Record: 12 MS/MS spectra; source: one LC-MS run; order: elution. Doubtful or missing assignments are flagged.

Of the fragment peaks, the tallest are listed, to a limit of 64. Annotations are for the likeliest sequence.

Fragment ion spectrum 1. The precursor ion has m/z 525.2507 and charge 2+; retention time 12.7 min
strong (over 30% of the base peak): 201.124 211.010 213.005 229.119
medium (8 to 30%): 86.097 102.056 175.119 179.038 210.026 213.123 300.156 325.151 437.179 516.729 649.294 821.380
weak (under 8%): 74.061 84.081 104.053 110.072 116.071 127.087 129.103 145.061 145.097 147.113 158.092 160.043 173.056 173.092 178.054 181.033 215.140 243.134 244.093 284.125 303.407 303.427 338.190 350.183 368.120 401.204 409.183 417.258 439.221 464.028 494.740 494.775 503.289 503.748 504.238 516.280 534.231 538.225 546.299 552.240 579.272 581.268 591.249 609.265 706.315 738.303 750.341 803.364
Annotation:
- 74.061: imm T
- 102.056: imm E
- 110.072: imm H
- 116.071: y1
- 201.124: a2
- 213.123: y2
- 229.119: b2
- 300.156: b3
- 325.151: y6 2+
- 350.183: y3
- 401.204: b4
- 437.179: internal PSDH
- 534.231: y5-H2O
- 552.240: y5
- 649.294: y6
- 750.341: y7
- 803.364: y8-H2O
- 821.380: y8
Candidate: VEATPSDHPP - 99%
Matched intensity: 34% | Protein match: Putative fatty acid methyltransferase (NITINOP_2220, A0A0S4KVF1)

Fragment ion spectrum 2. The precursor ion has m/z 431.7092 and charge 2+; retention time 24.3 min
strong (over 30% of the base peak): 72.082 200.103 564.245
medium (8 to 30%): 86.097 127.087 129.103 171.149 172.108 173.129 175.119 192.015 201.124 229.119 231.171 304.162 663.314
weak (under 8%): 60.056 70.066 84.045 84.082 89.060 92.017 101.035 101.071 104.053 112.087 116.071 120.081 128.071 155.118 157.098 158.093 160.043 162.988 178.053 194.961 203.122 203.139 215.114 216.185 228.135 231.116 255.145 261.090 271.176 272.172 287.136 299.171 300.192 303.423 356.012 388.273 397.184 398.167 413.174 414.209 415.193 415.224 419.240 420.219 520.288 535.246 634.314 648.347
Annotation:
- 72.082: imm V
- 84.045: imm E-H2O
- 101.035: b1
- 104.053: imm M
- 112.087: imm R-NH3
- 158.093: y1-NH3
- 172.108: a2
- 175.119: y1
- 200.103: b2
- 203.122: internal VM-CO
- 231.116: internal VM
- 261.090: internal ME
- 271.176: a3
- 287.136: y2-NH3
- 299.171: b3
- 304.162: y2
- 415.193: y3-H2O
- 564.245: y4
- 663.314: y5
Candidate: (carb)-GVVMEER - 85%
Matched intensity: 54% | Protein match: Putative Peptidase M16 (NITINOP_1496, A0A0S4KQ42)

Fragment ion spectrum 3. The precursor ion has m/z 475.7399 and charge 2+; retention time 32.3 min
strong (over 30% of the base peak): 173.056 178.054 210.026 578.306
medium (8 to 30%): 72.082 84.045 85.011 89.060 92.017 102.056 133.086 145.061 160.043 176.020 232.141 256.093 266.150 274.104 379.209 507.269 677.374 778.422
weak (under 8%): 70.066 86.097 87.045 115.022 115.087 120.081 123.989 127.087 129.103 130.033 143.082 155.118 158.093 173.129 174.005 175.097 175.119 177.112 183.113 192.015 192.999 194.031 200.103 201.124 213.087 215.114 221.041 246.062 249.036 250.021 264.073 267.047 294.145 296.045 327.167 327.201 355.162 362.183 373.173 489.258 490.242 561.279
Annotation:
- 72.082: imm V
- 84.045: imm E-H2O
- 102.056: imm E
- 120.081: imm F
- 145.061: a1
- 158.093: y1-NH3
- 173.056: b1
- 175.119: y1
- 215.114: y2-NH3
- 232.141: y2
- 256.093: b2-H2O
- 274.104: b2
- 355.162: b3-H2O
- 362.183: y3-NH3
- 373.173: b3
- 379.209: y3
- 489.258: y4-H2O
- 490.242: y4-NH3
- 507.269: y4
- 561.279: y5-NH3
- 578.306: y5
- 677.374: y6
- 778.422: y7
Candidate: (carb)-ETVAQFGR - 90%
Matched intensity: 41% | Protein match: Uncharacterized oxidoreductase MexAM1_META1p0182 (NITINOP_0161, A0A0S4KL23)

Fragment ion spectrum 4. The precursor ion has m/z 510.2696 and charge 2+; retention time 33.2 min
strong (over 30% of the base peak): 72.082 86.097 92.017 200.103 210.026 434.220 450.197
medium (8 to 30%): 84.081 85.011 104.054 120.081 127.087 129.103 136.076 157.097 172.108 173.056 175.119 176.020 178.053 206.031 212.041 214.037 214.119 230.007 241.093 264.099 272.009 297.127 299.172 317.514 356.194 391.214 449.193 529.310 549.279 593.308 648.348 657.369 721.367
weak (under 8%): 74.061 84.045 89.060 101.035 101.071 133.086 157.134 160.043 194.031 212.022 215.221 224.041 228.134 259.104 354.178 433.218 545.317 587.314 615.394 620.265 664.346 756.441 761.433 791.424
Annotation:
- 72.082: imm V
- 74.061: imm T
- 86.097: imm L/I
- 101.035: b1
- 136.076: imm Y
- 175.119: y1
- 241.093: b3-H2O
- 259.104: b3
- 354.178: b4-H2O
- 549.279: y4
- 648.348: y5
- 761.433: y6
Candidate: (carb)-GGTLVYNPR - 60%

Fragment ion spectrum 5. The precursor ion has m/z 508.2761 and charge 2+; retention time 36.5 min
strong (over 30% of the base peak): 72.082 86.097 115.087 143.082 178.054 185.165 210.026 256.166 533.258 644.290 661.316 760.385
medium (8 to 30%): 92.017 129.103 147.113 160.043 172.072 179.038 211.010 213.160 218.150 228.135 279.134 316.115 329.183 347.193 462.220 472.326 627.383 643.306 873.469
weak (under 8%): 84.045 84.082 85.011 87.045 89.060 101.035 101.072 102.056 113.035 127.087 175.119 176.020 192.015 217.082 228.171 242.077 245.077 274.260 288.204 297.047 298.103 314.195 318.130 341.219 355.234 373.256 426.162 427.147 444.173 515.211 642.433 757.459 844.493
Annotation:
- 72.082: imm V
- 84.045: imm E-H2O
- 84.082: imm K-NH3
- 86.097: imm L/I
- 101.072: imm Q
- 102.056: imm E
- 115.087: a1
- 129.103: y1-H2O
- 143.082: b1
- 147.113: y1
- 185.165: internal LV-CO
- 213.160: internal LV
- 217.082: internal DE-CO
- 218.150: y2
- 228.135: internal VQ
- 228.171: a2
- 245.077: internal DE
- 256.166: b2
- 298.103: internal ADE-H2O
- 316.115: internal ADE
- 329.183: y3-H2O
- 341.219: internal LVQ
- 347.193: y3
- 355.234: b3
- 444.173: internal QADE
- 462.220: y4
- 533.258: y5
- 643.306: y6-H2O
- 644.290: y6-NH3
- 661.316: y6
- 760.385: y7
- 873.469: y8
Candidate: (carb)-VLVQADEAK - 90%
Matched intensity: 72% | Protein match: Alpha/beta hydrolase (NITINOP_0059, A0A0S4KKT2)

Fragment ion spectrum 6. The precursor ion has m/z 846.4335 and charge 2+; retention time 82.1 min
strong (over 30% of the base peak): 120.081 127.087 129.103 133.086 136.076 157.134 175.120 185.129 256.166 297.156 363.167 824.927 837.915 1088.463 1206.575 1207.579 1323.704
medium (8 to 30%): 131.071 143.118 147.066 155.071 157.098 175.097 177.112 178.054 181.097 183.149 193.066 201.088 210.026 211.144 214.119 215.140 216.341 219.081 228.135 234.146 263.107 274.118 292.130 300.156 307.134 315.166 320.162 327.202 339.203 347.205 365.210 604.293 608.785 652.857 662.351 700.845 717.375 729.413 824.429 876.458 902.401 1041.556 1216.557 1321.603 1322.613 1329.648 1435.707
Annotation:
- 136.076: imm Y
- 157.134: a2
- 175.120: y1
- 185.129: b2
- 256.166: b3
- 347.205: y3
- 1206.575: y10
- 1207.579: y10 M+1
- 1321.603: y11
- 1322.613: y11 M+1
Candidate: ALAIDPDNQEYLATR picked at isotope +2 - 80%

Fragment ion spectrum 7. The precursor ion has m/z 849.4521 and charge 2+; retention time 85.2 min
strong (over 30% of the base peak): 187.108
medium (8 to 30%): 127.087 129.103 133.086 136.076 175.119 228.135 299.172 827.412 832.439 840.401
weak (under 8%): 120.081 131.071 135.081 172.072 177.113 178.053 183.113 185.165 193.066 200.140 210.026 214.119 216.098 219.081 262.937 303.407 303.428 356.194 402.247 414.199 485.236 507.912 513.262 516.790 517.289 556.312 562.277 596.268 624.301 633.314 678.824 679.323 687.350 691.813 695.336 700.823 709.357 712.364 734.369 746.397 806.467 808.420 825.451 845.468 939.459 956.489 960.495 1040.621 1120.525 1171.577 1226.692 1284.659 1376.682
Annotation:
- 187.108: y2
- 200.140: a2
- 228.135: b2
- 299.172: b3
- 356.194: internal QLN
- 414.199: internal ALDN
- 624.301: b6-NH3
- 695.336: b7-NH3
- 712.364: b7
- 808.420: b8-NH3
- 825.451: b8
- 939.459: b9-NH3
- 956.489: b9
- 1171.577: b11
- 1284.659: b12
Candidate: VQALDNALMSQLNIPA - 99%
Matched intensity: 40% | Protein match: Protease Do (degP, A0A0S4KWP4)

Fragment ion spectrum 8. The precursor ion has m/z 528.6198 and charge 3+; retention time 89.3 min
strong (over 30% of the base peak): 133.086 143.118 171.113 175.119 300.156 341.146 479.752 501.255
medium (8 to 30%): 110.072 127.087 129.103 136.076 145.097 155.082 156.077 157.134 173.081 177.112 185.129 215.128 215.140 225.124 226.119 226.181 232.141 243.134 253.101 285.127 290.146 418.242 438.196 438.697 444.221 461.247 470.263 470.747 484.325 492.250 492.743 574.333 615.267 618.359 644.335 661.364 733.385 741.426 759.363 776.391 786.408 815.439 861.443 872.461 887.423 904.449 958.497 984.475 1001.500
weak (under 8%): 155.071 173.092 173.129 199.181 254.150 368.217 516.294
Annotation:
- 127.087: internal PG-CO
- 143.118: a2
- 155.082: internal PG
- 171.113: b2
- 175.119: y1
- 215.140: internal LE-CO
- 225.124: internal LE-H2O
- 226.119: internal PGA
- 243.134: internal LE
- 290.146: y2
- 300.156: b3
- 341.146: internal PGAD
- 444.221: y3-NH3
- 461.247: y3
- 470.263: b5
- 492.250: y9-H2O 2+
- 492.743: y9-NH3 2+
- 501.255: y9 2+
- 574.333: y4
- 644.335: y5-NH3
- 661.364: y5
- 759.363: y6-NH3
- 776.391: y6
- 887.423: y8-NH3
- 904.449: y8
- 984.475: y9-NH3
- 1001.500: y9
Candidate: GLELGLPGADSIK(carb)DR - 90%
Matched intensity: 52% | Protein match: Putative agmatinase 2 (speB, A0A0S4KUT0)

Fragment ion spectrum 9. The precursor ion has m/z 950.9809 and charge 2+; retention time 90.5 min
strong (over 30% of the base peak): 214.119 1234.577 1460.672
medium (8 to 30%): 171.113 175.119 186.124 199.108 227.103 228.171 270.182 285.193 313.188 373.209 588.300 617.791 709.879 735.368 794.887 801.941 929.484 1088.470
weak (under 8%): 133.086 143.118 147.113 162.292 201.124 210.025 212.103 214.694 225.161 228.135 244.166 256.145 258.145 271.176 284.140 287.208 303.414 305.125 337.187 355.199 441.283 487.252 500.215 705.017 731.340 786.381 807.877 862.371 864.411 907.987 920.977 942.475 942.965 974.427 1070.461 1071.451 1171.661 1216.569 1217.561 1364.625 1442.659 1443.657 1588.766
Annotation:
- 147.113: y1
- 186.124: a2
- 199.108: internal PE-CO
- 212.103: internal NP
- 214.119: b2
- 227.103: internal PE
- 228.171: internal VK
- 256.145: internal PW-CO
- 258.145: y2-H2O
- 284.140: internal PW
- 285.193: a3
- 313.188: b3
- 355.199: y3-H2O
- 373.209: y3
- 441.283: b4
- 487.252: y4
- 500.215: internal EPWS
- 588.300: y5
- 617.791: y10 2+
- 735.368: y6
- 786.381: y13-NH3 2+
- 794.887: y13 2+
- 864.411: y7
- 1216.569: y10-H2O
- 1234.577: y10
- 1442.659: y12-H2O
- 1443.657: y12-NH3
- 1460.672: y12
- 1588.766: y13
Candidate: (carb)-GLVKPEPWSEFTNPEK - 85%
Matched intensity: 66% | Protein match: Urea ABC transporter, urea binding protein UrtA (urtA, A0A0S4KYR4)

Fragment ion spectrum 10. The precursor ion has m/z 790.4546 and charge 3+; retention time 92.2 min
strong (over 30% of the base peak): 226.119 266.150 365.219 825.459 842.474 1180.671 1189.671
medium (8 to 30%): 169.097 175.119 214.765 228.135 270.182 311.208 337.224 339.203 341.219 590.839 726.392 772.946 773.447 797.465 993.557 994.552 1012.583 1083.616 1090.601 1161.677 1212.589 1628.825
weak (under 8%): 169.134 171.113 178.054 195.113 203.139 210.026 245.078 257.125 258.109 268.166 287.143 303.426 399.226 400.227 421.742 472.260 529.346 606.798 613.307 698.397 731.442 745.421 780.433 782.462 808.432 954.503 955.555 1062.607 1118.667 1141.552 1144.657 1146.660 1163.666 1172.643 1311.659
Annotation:
- 169.097: internal PA
- 171.113: internal AV
- 175.119: y1
- 195.113: internal PP
- 226.119: internal PAG
- 266.150: internal PPA
- 268.166: internal PAV
- 339.203: internal AVPA
- 341.219: internal QLV
- 365.219: internal VPPA
- 421.742: y7 2+
- 529.346: y4
- 590.839: y11 2+
- 613.307: b5
- 698.397: a6
- 726.392: b6
- 745.421: y6
- 772.946: y15 2+
- 773.447: y15 2+ M+1
- 797.465: a7
- 808.432: b7-NH3
- 825.459: b7
- 842.474: y7
- 955.555: y8
- 1012.583: y9
- 1062.607: a10
- 1083.616: y10
- 1090.601: b10
- 1161.677: a11
- 1172.643: b11-NH3
- 1180.671: y11
- 1189.671: b11
Candidate: (carb)-GLRDQLVPPAVPAGLPSELLQR - 30%

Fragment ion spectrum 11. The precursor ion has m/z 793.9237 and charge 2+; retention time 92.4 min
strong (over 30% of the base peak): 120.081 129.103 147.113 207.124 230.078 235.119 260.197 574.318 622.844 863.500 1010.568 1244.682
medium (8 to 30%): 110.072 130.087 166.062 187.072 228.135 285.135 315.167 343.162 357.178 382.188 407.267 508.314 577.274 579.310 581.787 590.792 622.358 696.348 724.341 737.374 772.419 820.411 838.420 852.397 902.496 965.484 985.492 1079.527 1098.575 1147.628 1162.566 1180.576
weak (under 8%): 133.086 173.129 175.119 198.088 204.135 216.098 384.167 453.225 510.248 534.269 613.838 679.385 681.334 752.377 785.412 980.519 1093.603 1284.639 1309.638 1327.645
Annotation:
- 110.072: imm H
- 120.081: imm F
- 129.103: y1-H2O
- 130.087: y1-NH3
- 147.113: y1
- 198.088: internal NT-H2O
- 207.124: internal PH-CO
- 216.098: internal NT
- 228.135: internal IN
- 230.078: b2
- 235.119: internal PH
- 260.197: y2
- 285.135: internal HF
- 315.167: a3
- 343.162: b3
- 382.188: internal PHF
- 407.267: y3
- 453.225: internal PHFA
- 508.314: y4
- 510.248: internal PHFAG
- 574.318: y10 2+
- 577.274: b5
- 581.787: b11-H2O 2+
- 590.792: b11 2+
- 613.838: y11-H2O 2+
- 622.358: y5
- 622.844: y11 2+
- 679.385: y12 2+
- 696.348: a6
- 724.341: b6
- 785.412: p-NH3 2+
- 852.397: b8
- 863.500: y8
- 965.484: b9
- 1010.568: y9
- 1079.527: b10
- 1147.628: y10
- 1162.566: b11-H2O
- 1180.576: b11
- 1244.682: y11
- 1309.638: b12-H2O
- 1327.645: b12
Candidate: (carb)-GELPHFAGINTFIK - 70%

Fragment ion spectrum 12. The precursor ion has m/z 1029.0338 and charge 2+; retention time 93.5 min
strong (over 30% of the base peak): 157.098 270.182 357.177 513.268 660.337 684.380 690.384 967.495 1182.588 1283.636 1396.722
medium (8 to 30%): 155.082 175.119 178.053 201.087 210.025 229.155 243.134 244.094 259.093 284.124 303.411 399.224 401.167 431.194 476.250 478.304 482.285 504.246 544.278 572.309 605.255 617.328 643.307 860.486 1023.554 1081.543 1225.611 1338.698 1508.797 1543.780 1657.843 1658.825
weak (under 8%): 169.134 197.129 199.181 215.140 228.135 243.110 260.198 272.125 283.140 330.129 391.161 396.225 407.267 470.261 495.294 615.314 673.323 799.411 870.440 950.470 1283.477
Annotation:
- 260.198: y2
- 272.125: b3
- 401.167: b4
- 407.267: y3
- 478.304: y4
- 605.255: b6
- 690.384: y6
- 860.486: y8
- 1023.554: y9
- 1225.611: y11
- 1338.698: y12
- 1508.797: y14
Candidate: AAEEFGILSDYGIPDAFIK picked at isotope +1 - 90%
Matched intensity: 17% | Protein match: Membrane protein of uknown function UCP014873 (NITINOP_0077, A0A0S4KNX9)

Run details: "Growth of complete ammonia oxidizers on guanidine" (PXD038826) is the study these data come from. The specimen is from Candidatus Nitrospira inopinata. Cells lysed in urea/thiourea, reduced with DTT, alkylated with iodoacetamide, trypsin digested, desalted on C18 ZipTips; nanoLC-MS on Q Exactive HF, Orbitrap MS 350-1550 m/z at 120,000 resolution. Proteins were subjected to digestion with trypsin. Mass spectrometer: Q Exactive HF. Fragmentation method: HCD.